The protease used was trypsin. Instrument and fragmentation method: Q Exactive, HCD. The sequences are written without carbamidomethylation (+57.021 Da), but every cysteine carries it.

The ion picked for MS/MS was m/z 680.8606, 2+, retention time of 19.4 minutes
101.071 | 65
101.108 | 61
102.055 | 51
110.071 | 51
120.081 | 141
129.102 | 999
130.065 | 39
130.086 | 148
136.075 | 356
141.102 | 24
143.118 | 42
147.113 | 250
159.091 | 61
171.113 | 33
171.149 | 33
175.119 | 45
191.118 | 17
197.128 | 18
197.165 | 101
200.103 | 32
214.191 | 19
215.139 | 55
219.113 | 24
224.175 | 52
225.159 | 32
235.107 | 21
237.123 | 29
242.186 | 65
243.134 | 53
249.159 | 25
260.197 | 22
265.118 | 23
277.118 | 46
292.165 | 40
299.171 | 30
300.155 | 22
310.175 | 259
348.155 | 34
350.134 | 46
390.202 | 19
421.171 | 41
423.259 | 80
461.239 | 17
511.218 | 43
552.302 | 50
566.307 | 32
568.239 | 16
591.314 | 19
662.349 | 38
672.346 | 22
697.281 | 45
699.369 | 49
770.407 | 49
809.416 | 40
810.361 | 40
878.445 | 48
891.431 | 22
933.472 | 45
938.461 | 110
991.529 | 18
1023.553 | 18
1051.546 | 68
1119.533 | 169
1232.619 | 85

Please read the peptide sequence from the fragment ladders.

Precursor m/z 680.8606, charge 2+, neutral mass 1359.707 Da.

y series, read from the C-terminus, starting from water plus a proton (19.018):
y1 147.113: +128.095 = K
y2 310.175: +163.062 = Y
y3 423.259: +113.084 = L/I
y4 552.302: +129.043 = E
y5 699.369: +147.067 = F
y6 770.407: +71.038 = A
y7 933.472: +163.065 = Y
y? 1119.533: +186.061 = a mass that would fit W, or A + D, or E + G
y? 1232.619: +113.086 = L/I
Last y ion to whole peptide (MH+): 128.09 = K

For the b series, read from the N-terminus and start from a proton (1.007):
b2 242.186: +241.179 = a mass that would fit K + L/I
b? 591.314: +349.128 = a mass that would fit W + Y
b? 662.349: +71.035 = A
b? 809.416: +147.067 = F
b? 938.461: +129.045 = E
b? 1051.546: +113.085 = L/I
The whole peptide (MH+ - H2O) lies 291.16 above the last b ion, matching a mass that would fit K + Y

That gives KL[186.061]YAFELYK; these steps do not settle the rest. Any L could be I.

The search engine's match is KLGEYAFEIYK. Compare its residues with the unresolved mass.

- GE: calculated 186.064, observed 186.061
Calculated mass 1359.707 Da; observed 1359.707 Da.

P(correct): 99%
Assigned peaks:
  147.113 y1
  310.175 y2
  423.259 y3
  552.302 y4
  699.369 y5
  770.407 y6
  933.472 y7
  1119.533 y9
  1232.619 y10
  242.186 b2
  591.314 b5
  662.349 b6
  809.416 b7
  938.461 b8
  1051.546 b9
  129.102 y1-H2O
  130.086 y1-NH3
  292.165 y2-H2O
  224.175 b2-H2O
  225.159 b2-NH3
  101.108 a1
  214.191 a2
  1023.553 a9
  672.346 precursor-NH3++
  143.118 int(LG-CO)
  171.113 int(LG)
  191.118 int(AF-CO)
  215.139 int(EI-CO)
  219.113 int(AF)
  235.107 int(YA)
  243.134 int(EI)
  277.118 int(FE)
  300.155 int(LGE)
  348.155 int(AFE)
  350.134 int(GEY)
  390.202 int(FEI)
  421.171 int(GEYA)
  461.239 int(AFEI)
  511.218 int(EYAF)
  102.055 immonium E
  120.081 immonium F
  136.075 immonium Y